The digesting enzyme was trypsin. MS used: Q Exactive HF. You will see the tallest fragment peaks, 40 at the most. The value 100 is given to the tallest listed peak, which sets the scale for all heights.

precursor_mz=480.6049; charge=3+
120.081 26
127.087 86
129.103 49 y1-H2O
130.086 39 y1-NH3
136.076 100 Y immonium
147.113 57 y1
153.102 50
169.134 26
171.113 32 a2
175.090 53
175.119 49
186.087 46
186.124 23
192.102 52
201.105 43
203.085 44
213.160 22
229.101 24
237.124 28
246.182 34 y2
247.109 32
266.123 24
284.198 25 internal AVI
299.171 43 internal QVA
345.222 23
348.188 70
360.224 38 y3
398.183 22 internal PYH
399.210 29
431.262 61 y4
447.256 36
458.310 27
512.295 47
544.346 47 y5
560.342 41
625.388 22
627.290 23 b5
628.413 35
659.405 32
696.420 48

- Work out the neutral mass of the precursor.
  1438.793 Da, from (m/z − 1.00728) × 3.

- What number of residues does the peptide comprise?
  13 residues in total.

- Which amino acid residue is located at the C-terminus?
  K, that is, lysine.

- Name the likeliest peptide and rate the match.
  - TPYHQVAVIANVK, 99%
Another precursor seems to contribute: AMVVLVSGGK, 2+, precursor 480.78. Ions: 203.085 (b2), 348.188 (y4), 447.256 (y5), 560.342 (y6), 659.405 (y7)